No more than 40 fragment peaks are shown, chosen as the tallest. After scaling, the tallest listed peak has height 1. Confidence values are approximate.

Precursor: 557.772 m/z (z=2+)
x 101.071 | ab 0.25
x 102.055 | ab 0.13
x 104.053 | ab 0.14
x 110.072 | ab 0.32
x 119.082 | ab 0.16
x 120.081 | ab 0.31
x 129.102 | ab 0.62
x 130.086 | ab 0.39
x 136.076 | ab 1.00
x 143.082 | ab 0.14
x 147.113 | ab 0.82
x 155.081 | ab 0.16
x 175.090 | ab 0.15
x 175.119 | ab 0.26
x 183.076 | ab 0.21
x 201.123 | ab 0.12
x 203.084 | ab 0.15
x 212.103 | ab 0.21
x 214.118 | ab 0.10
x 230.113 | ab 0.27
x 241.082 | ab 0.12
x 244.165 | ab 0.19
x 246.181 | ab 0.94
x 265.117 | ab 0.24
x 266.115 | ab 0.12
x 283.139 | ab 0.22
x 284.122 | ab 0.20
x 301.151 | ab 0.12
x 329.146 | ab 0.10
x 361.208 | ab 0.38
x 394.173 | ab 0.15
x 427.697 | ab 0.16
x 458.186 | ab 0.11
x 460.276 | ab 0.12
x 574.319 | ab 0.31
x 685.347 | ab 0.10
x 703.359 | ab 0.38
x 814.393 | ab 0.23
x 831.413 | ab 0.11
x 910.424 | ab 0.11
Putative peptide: (-17.03)-QATQENVDVK
Probability correct: 99%
Not ruled out: -
Modified residues: cyclisation to pyroglutamate on the N-terminus
Monoisotopic mass: 1113.5302 Da
Matched intensity: 65%
Neutral mass: 1113.529 Da
Labelled peaks:
| m/z | ion |
|---|---|
| 101.07 | immonium Q |
| 102.06 | immonium E |
| 129.10 | y1-H2O |
| 130.09 | y1-NH3 |
| 147.11 | y1 |
| 155.08 | a2 |
| 183.08 | b2 |
| 212.10 | internal TQ-H2O |
| 214.12 | internal NV |
| 230.11 | internal TQ |
| 246.18 | y2 |
| 266.12 | b3-H2O |
| 283.14 | internal ATQ-H2O |
| 284.12 | b3 |
| 301.15 | internal ATQ |
| 329.15 | internal NVD |
| 361.21 | y3 |
| 394.17 | b4-H2O |
| 458.19 | internal ENVD |
| 460.28 | y4 |
| 574.32 | y5 |
| 685.35 | y6-H2O |
| 703.36 | y6 |
| 814.39 | y7-NH3 |
| 831.41 | y7 |

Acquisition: In terms of species, the sample is from Drosophila melanogaster. The digest was prepared with trypsin. The instrument in this experiment was Q Exactive; ions were fragmented by HCD.